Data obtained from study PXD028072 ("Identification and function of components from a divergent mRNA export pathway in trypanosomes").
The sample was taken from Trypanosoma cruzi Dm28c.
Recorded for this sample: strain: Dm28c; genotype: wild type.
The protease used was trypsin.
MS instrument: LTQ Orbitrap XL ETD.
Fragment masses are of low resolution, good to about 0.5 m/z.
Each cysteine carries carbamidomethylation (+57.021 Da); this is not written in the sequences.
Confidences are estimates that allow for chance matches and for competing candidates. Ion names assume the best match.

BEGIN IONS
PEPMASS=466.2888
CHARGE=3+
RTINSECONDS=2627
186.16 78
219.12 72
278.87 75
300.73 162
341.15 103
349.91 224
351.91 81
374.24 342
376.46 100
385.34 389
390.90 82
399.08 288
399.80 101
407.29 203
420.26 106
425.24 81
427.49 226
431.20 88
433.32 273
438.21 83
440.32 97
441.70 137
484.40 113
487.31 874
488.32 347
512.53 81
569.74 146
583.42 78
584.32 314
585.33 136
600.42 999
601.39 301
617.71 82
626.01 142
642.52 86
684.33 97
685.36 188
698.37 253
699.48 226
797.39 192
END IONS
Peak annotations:
* 374.24 = y3 +VQK
* 487.31 = y4 +L
* 600.42 = y5 +L
* 300.73 = y5^2
* 407.29 = y7^2 +NV
* 642.52 = y12^2
* 584.32 = b6
* 698.37 = b7 +N
* 349.91 = b7^2
* 797.39 = b8 +V
* 512.53 = b10^2 +LL
* 626.01 = b12^2 +VQ
* 583.42 = y5-NH3
* 488.32 = y4 13C
* 585.33 = b6 13C
* 601.39 = y5 13C
Assignment: IKDAGVNVLLVQK [99%]
Formula: C63H113N17O18
Calculated mass: 1395.8449 Da
Precursor error: -0.3 ppm
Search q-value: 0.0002
Protein: T-complex protein 1 subunit delta (TCDM_09015, V5AR01)
Protein positions: 278-290
Organism: Trypanosoma cruzi
Observed mass: 1395.845 Da